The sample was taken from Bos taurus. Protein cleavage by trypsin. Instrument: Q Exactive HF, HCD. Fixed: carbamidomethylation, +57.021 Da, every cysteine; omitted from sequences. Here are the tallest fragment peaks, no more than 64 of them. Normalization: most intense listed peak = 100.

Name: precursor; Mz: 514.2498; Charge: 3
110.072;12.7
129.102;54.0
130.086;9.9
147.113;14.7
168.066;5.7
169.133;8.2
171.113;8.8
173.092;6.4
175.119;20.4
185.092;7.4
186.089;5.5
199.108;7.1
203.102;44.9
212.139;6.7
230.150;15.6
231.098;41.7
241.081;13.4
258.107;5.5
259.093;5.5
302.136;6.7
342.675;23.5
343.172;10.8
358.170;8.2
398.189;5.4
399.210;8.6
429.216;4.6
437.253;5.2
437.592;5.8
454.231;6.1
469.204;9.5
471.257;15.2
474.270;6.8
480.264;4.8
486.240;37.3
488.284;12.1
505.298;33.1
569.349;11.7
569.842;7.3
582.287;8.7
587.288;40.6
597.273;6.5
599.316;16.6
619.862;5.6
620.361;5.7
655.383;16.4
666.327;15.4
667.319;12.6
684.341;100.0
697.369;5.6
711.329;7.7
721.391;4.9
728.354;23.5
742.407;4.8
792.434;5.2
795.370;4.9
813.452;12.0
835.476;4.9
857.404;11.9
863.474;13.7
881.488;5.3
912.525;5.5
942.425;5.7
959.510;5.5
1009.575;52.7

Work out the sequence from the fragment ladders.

The precursor's neutral mass is 1539.728 Da, given m/z 514.2498 and charge 3+.

Reading the y ions from the C-terminus, with water plus a proton (19.018) as the start:
y1 175.119: +156.101 = R
y3 399.210: +224.091 = perhaps H + S (order unknown)
y4 486.240: +87.030 = S
y5 587.288: +101.048 = T
y6 684.341: +97.053 = P
y8 942.425: +258.084 = possibly E + E
Gap from the last y ion to MH+: 598.31 = an unassigned stretch

b series (read from the N-terminus; start 1.007, a proton):
b 358.170: +357.163 = an unassigned stretch
b 471.257: +113.087 = L/I
b 599.316: +128.059 = Q
b 728.354: +129.038 = E
b 857.404: +129.050 = E

What the steps support is [357.163]LQEEPTS[224.091]R; they leave the rest open. Each L may be isoleucine.

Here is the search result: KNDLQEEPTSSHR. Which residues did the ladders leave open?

357.163 = KND (calculated 357.165)
224.091 = SH (calculated 224.091)
Its calculated mass is 1539.728 Da, and the precursor gives 1539.728.

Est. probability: 99%
Fragment assignments: 684.341: y6, 231.098: internal-EE-CO, 587.288: y5, 486.240: y4, 342.675: y6²⁺, 728.354: b6, 175.119: y1, 599.316: b5, 666.327: y6-H2O, 471.257: b4, 241.081: internal-EE-H2O, 110.072: imm. H, 667.319: y6-NH3, 857.404: b7, 171.113: internal-PT-CO, 582.287: b5-NH3, 399.210: y3, 358.170: b3, 711.329: b6-NH3, 199.108: internal-PT, 454.231: b4-NH3, 942.425: y8, 258.107: internal-QE, 259.093: internal-EE, 398.189: y7-H2O²⁺, 795.370: y7-H2O